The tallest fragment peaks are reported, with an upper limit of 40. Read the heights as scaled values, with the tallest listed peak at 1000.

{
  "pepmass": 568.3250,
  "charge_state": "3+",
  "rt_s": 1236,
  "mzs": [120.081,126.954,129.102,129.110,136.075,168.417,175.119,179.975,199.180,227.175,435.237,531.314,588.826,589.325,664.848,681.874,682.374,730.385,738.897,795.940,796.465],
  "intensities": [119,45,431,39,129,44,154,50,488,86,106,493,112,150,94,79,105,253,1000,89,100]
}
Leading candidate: IINSVDIKQTRPYR
Posterior probability: 0.90
Molecular formula: C75H127N23O22
Mass error: +0.3 ppm
Bonds covered: 6 of 13
Taxon: Salmo salar
Fragment assignments: y1 at 175.119, y3 at 435.237, y8²⁺ at 531.314, y9²⁺ at 588.826, y11²⁺ at 681.874, y12²⁺ at 738.897, b2 at 227.175, y12-NH3²⁺ at 730.385, a2 at 199.180, immonium Y at 136.075, y9²⁺ isotope at 589.325, y11²⁺ isotope at 682.374

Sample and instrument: Source species: Salmo salar. Enzyme used for proteolysis: trypsin. Setup: Q Exactive, HCD.